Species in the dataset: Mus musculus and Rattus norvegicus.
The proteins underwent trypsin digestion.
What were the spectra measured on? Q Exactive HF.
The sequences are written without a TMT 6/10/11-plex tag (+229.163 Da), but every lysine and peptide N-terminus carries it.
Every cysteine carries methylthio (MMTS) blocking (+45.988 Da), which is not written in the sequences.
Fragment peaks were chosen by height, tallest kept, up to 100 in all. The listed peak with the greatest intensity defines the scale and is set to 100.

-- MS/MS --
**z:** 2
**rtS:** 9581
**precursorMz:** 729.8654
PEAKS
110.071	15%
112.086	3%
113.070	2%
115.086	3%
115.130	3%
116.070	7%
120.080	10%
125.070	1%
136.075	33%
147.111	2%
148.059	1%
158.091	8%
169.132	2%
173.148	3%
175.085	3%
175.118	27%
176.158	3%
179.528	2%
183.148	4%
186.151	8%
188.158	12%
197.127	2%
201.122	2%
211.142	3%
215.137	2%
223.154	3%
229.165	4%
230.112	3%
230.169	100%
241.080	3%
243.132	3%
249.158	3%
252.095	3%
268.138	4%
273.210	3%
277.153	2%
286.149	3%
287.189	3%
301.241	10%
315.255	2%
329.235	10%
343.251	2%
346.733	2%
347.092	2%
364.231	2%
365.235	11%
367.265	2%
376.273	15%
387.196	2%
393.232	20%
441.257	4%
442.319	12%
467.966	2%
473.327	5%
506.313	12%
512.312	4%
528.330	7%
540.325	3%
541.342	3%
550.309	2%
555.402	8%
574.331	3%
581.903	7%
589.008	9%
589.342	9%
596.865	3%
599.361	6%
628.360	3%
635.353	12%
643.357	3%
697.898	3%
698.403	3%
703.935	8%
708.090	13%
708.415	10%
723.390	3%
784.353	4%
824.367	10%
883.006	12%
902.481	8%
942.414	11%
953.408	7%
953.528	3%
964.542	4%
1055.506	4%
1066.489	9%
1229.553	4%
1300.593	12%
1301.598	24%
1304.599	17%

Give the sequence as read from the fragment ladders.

Converting the precursor at m/z 729.8654 (2+) to neutral mass gives 1457.716 Da.

y-ion ladder, read starting at the C-terminus, from H2O plus a proton (19.018):
y1 175.118: +156.100 = R
y(n) 824.367: +649.249 = a stretch of undetermined residues
y(n) 953.408: +129.041 = E
y(n) 1066.489: +113.081 = L/I
Intact peptide (MH+) less the final y ion: 392.23 = Y with the terminal +229.16

b series, N-terminal end first, starting from the mass of a proton (1.007):
b1 393.232: +392.225 = Y with the terminal +229.16
b2 506.313: +113.081 = L/I
b3 635.353: +129.040 = E
b4 784.353: +149.000 = C(+45.99)
b6 942.414: +158.061 = maybe A + S, or G + T; order not shown
b7 1055.506: +113.092 = L/I
Between the last b ion and the whole peptide (MH+ - H2O): 385.21 = a stretch of undetermined residues

b 1055.506 plus y 175.118 differs from the neutral mass plus two protons by 229.11 = maybe Q + T; order not shown

So far the sequence reads YLEC[158.061]L[229.11]R, with masses in place of the unread parts. Read L as L or I.

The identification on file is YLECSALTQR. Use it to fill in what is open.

SA weighs 158.069, for the gap of 158.061.
TQ weighs 229.106, for the gap of 229.11.
Total: 1457.721 Da calculated, 1457.716 Da from the precursor.

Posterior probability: 0.99
Peak assignments:
* 175.118 = y1
* 824.367 = y7
* 953.408 = y8
* 1066.489 = y9
* 393.232 = b1
* 506.313 = b2
* 635.353 = b3
* 784.353 = b4
* 942.414 = b6
* 1055.506 = b7
* 158.091 = y1-NH3
* 286.149 = y2-NH3
* 387.196 = y3-NH3
* 365.235 = a1
* 112.086 = immonium R-NH3
* 136.075 = immonium Y
* 230.169 = whole tag